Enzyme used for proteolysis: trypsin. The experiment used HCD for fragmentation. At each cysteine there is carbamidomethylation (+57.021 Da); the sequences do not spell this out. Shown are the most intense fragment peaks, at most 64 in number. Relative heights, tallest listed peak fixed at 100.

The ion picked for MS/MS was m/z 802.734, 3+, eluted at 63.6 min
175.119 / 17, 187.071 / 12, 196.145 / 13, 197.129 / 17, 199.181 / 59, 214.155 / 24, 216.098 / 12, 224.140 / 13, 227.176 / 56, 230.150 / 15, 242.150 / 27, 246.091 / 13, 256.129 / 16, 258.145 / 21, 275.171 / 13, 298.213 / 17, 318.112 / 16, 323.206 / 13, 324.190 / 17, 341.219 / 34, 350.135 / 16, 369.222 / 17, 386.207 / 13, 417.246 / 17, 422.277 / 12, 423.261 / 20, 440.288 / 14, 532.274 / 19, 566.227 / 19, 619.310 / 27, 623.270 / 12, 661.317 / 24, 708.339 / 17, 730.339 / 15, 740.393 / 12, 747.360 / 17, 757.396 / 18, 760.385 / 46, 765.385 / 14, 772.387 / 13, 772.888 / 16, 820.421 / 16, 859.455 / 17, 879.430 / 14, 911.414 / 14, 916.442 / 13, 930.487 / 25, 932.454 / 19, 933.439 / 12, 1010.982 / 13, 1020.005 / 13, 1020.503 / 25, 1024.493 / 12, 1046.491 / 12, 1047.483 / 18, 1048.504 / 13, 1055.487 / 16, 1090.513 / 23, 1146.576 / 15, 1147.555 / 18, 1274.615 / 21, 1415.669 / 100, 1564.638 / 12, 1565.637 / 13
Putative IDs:
1. ILAYDWTKPGDTDAVVEDIER (0.99)
Calculated mass: 2405.1751 Da
Intensity explained: 43%
Fragment ions: 175.119 [y1]; 199.181 [a2]; 227.176 [b2]; 298.213 [b3]; 350.135 [internal AYD]; 417.246 [y3]; 532.274 [y4]; 566.227 [internal YDWT]; 661.317 [y5]; 708.339 [y13(2+)]; 730.339 [b13-NH3(2+)]; 760.385 [y6]; 772.387 [y14(2+)]; 772.888 [y14(2+) M+1]; 859.455 [y7]; 930.487 [y8]; 1046.491 [y18-NH3(2+)]; 1090.513 [y19(2+)]; 1146.576 [y10]; 1415.669 [y13]
Likely also present: QLVVMGEMNYGENTIHININGQQSQEQK/4 at m/z 801.39, with 242.150 [b2]; 275.171 [y2]; 341.219 [b3]; 440.288 [b4]; 619.310 [y5]; 747.360 [y6]; 757.396 [b7]